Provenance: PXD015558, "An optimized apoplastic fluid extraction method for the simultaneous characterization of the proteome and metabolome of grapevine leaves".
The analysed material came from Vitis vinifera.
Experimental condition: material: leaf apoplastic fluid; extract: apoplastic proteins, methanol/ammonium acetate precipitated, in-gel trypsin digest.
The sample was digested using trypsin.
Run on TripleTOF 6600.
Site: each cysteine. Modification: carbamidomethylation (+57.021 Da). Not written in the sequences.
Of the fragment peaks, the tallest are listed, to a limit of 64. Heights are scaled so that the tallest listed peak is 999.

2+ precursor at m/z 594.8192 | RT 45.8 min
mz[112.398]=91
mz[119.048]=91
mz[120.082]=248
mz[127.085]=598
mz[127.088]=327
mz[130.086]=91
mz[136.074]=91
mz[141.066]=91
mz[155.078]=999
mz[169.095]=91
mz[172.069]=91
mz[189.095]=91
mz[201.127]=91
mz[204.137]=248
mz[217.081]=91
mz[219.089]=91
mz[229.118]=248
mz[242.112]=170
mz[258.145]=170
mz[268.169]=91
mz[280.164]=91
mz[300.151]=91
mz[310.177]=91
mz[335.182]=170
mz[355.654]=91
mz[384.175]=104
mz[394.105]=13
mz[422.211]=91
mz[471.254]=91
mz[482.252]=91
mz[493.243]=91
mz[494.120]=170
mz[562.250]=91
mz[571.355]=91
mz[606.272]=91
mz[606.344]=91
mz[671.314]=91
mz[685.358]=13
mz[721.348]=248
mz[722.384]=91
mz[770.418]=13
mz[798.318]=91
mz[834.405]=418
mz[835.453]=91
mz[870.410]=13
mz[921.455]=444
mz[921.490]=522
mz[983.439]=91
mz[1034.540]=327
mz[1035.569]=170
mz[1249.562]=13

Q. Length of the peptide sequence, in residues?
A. 12 residues long.

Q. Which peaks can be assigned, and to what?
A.
  127.088 a2
  130.086 y1-NH3
  155.078 b2
  204.137 y2
  268.169 b3
  335.182 y3
  422.211 y4
  493.243 y5
  606.344 y6
  721.348 y7
  921.455 y9
  1034.540 y10

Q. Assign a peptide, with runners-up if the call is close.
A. GPLSLDLASMGK
Conf.: 99%
Also possible: none close

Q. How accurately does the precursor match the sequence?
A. Calc. m/z 594.8183, error +1.5 ppm.

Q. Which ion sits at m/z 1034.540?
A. The ion observed at m/z 1034.540 is y10. It represents the last 10 residues (LSLDLASMGK), charge 1+.

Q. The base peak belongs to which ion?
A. The peak at m/z 155.078 is the ion b2, which here means the first 2 residues (GP), charge 1+.

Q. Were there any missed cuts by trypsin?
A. No, none.